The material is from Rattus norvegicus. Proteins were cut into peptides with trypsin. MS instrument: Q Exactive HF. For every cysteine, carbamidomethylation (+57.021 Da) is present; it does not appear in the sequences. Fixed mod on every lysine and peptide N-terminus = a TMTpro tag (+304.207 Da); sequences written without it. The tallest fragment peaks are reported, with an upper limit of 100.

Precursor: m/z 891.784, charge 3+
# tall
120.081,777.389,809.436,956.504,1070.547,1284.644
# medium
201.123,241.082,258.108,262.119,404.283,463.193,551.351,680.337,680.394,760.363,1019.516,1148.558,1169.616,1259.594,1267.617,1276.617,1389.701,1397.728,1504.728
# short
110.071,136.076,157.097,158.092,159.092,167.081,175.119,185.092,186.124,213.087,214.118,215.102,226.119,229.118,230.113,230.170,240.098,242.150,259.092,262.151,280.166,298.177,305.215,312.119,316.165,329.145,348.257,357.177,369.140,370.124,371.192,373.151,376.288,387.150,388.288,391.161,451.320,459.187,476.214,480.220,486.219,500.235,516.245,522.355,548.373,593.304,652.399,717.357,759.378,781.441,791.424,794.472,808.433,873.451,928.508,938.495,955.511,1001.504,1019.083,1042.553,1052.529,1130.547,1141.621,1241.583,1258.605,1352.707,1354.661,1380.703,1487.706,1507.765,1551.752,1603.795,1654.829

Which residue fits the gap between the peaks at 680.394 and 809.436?
A residue mass of 129.043, that of glutamate (E), matches the observed gap of 129.042.

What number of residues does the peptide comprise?
The peptide has 19 residues.

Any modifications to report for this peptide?
Reportable modification: yes; dioxidation on W17.

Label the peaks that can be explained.
120.081 [imm F]; 157.097 [internal PS-CO]; 158.092 [y1-NH3]; 159.092 [imm W]; 167.081 [internal PS-H2O]; 175.119 [y1]; 185.092 [internal PS]; 186.124 [internal NV-CO]; 201.123 [internal SL]; 214.118 [internal NV]; 215.102 [internal VD]; 229.118 [internal DL]; 230.113 [internal QE-CO]; 240.098 [internal QE-H2O]; 241.082 [internal EE-H2O]; 242.150 [internal LQ]; 258.108 [internal QE]; 259.092 [internal EE]; 262.119 [internal FN]; 262.151 [y2]; 280.166 [internal LPS-H2O]; 298.177 [internal LPS]; 305.215 [whole tag]; 329.145 [internal NVD]; 357.177 [internal DLQ]; 369.140 [internal QEE-H2O]; 371.192 [internal LQE]; 373.151 [internal EFN-H2O]; 376.288 [a1]; 387.150 [internal QEE]; 391.161 [internal EFN]; 404.283 [b1]; 463.193 [y3-NH3]; 476.214 [internal FNVD]; 480.220 [y3]; 486.219 [internal DLQE]; 500.235 [internal LQEE]; 516.245 [internal PSLW[+31.9898]]; 551.351 [b2]; 593.304 [y4]; 652.399 [a3]; 680.337 [y5]; 680.394 [b3]; 759.378 [y6-H2O]; 760.363 [y6-NH3]; 777.389 [y6]; 781.441 [a4]; 791.424 [b4-H2O]; 809.436 [b4]; 873.451 [y7-NH3]; 928.508 [a5]; 938.495 [b5-H2O]; 956.504 [b5]; 1001.504 [y8-H2O]; 1019.516 [y8]; 1042.553 [a6]; 1052.529 [b6-H2O]; 1070.547 [b6]; 1130.547 [y9-H2O]; 1141.621 [a7]; 1148.558 [y9]; 1169.616 [b7]; 1258.605 [y10-H2O]; 1259.594 [y10-NH3]; 1267.617 [b8-NH3]; 1276.617 [y10]; 1284.644 [b8]; 1380.703 [b9-NH3]; 1389.701 [y11]; 1397.728 [b9]; 1487.706 [y12-NH3]; 1504.728 [y12]; 1507.765 [b10-H2O]; 1603.795 [y13]; 1654.829 [b11]

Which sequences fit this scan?
1. VFEEFNVDLQEELPSLW[+31.9898]SR | highly likely

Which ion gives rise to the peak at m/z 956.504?
The peak at m/z 956.504 belongs to b5, i.e. the first 5 residues (VFEEF), charge 1+.

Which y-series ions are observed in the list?
y1, y2, y3, y4, y5, y6, y8, y9, y10, y11, y12 and y13.